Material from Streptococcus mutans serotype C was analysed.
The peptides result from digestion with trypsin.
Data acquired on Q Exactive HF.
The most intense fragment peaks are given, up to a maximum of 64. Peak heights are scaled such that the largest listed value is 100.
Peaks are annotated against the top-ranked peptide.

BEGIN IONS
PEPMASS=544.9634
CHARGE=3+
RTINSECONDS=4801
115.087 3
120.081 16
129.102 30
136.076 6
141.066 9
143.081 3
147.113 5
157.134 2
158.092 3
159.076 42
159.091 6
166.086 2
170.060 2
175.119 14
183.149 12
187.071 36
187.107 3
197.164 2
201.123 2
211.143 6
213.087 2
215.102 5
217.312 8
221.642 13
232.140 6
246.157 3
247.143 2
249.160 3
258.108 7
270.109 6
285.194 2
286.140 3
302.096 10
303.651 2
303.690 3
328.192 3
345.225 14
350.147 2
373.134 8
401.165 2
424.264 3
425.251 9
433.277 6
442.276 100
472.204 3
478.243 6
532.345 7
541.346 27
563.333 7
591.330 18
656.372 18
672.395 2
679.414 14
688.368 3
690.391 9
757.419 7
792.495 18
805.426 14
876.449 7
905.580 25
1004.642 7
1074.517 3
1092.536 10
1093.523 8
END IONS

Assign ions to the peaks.
136.08 [immonium Y], 158.09 [b2²⁺], 159.08 [int(DA-CO)], 159.09 [immonium W], 175.12 [y1], 183.15 [int(PL-CO)], 187.07 [int(DA)], 187.11 [int(VD-CO)], 211.14 [int(PL)], 215.10 [int(VD)], 221.64 [y4²⁺], 232.14 [y2], 286.14 [int(VDA)], 345.23 [y3], 350.15 [int(WY)], 424.26 [y4-H2O], 425.25 [y4-NH3], 442.28 [y4], 478.24 [b3], 541.35 [y5], 563.33 [a4], 591.33 [b4], 656.37 [y6], 690.39 [b5], 757.42 [y7], 805.43 [b6], 876.45 [b7], 1074.52 [b9-H2O], 1092.54 [b9]

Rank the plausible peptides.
{"KWYIVDATDVPLGR": "99%"}